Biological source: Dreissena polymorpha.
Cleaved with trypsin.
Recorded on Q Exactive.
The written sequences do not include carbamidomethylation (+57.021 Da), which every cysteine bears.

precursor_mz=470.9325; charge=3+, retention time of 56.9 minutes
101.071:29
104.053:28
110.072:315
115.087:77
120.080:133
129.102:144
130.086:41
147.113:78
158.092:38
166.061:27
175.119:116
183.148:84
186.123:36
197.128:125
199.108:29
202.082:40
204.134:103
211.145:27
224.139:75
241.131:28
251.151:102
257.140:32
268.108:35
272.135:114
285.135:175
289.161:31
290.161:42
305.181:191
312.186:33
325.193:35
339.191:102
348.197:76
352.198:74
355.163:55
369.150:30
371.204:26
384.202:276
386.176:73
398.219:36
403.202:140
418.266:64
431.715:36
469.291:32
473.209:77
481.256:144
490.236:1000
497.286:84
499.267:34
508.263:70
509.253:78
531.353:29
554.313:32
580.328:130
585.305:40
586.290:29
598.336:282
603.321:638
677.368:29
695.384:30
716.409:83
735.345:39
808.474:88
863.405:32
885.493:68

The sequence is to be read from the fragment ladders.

With m/z 470.9325 and charge 3+, the precursor has a neutral mass of 1409.776 Da.

y ladder, read from the C-terminal end, beginning with water plus a proton (19.018):
y1 175.119: +156.101 = R
y2 289.161: +114.042 = N
y3 403.202: +114.041 = N
y4 490.236: +87.034 = S
y5 603.321: +113.085 = L/I
y6 716.409: +113.088 = L/I
What remains between the final y ion and the whole peptide (MH+)? 694.37 = a gap, left open

b ladder (N-terminus first), start = proton (1.007):
b? 384.202: +383.195 = a gap, left open
b? 497.286: +113.084 = L/I
b? 598.336: +101.050 = T
b? 695.384: +97.048 = P
b? 808.474: +113.090 = L/I

The steps fix [gap 383.195]LTPLLSNNR, where a mass stands for residues that they leave open. Leu and Ile weigh the same, so both are written L.

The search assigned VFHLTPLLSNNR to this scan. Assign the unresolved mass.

- VFH: calculated 383.196, observed 383.195
Its calculated mass is 1409.778 Da, and the precursor gives 1409.776.

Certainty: 99%
Annotated peaks: 110.072 immonium H; 120.080 immonium F; 158.092 y1-NH3; 175.119 y1; 183.148 int. PL-CO; 199.108 int. TP; 202.082 int. SN; 211.145 int. PL; 251.151 int. HL; 257.140 int. FH-CO; 272.135 y2-NH3; 285.135 int. FH; 289.161 y2; 339.191 b6-H2O++; 348.197 b6++; 352.198 int. HLT; 384.202 b3; 386.176 y3-NH3; 398.219 int. FHL; 403.202 y3; 469.291 a4; 473.209 y4-NH3; 490.236 y4; 497.286 b4; 499.267 int. FHLT; 580.328 b5-H2O; 585.305 y5-H2O; 586.290 y5-NH3; 598.336 b5; 603.321 y5; 677.368 b6-H2O; 695.384 b6; 716.409 y6; 808.474 b7